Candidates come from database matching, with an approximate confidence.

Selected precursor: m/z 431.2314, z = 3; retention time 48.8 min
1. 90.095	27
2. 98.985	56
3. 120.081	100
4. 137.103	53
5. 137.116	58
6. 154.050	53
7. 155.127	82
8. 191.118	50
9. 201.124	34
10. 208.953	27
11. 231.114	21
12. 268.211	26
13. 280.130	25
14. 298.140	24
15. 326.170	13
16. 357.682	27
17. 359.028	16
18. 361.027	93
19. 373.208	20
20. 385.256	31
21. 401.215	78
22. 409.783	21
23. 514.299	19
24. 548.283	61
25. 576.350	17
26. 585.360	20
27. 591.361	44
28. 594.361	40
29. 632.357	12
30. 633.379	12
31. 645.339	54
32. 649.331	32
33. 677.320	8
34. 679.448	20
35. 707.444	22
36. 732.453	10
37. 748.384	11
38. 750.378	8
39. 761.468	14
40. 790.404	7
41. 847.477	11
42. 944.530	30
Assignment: ISM(ox)PDVDLHIK(+8)
Estimated confidence: low
Alternative assignments: ISM(ox)PDVDLHLK(+8) [low]
Leucine and isoleucine cannot be told apart here.
Peak annotations (first sequence):
1. 90.095	27 [?]
2. 98.985	56 [?]
3. 120.081	100 [?]
4. 137.103	53 [?]
5. 137.116	58 [y1-H2O]
6. 154.050	53 [?]
7. 155.127	82 [y1]
8. 191.118	50 [?]
9. 201.124	34 [b2]
10. 208.953	27 [?]
11. 231.114	21 [?]
12. 268.211	26 [y2]
13. 280.130	25 [?]
14. 298.140	24 [?]
15. 326.170	13 [?]
16. 357.682	27 [?]
17. 359.028	16 [?]
18. 361.027	93 [?]
19. 373.208	20 [?]
20. 385.256	31 [?]
21. 401.215	78 [?]
22. 409.783	21 [?]
23. 514.299	19 [?]
24. 548.283	61 [?]
25. 576.350	17 [?]
26. 585.360	20 [?]
27. 591.361	44 [?]
28. 594.361	40 [?]
29. 632.357	12 [?]
30. 633.379	12 [y5]
31. 645.339	54 [?]
32. 649.331	32 [?]
33. 677.320	8 [?]
34. 679.448	20 [?]
35. 707.444	22 [?]
36. 732.453	10 [y6]
37. 748.384	11 [?]
38. 750.378	8 [?]
39. 761.468	14 [?]
40. 790.404	7 [?]
41. 847.477	11 [y7]
42. 944.530	30 [y8]

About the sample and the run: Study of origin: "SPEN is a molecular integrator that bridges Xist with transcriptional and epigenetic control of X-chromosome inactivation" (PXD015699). Sample species: Mus musculus. Experimental condition: material: nuclear extract; extract: GFP-trap immunoprecipitate. Enzyme: trypsin. Instrument = Q Exactive HF-X; fragmentation = HCD.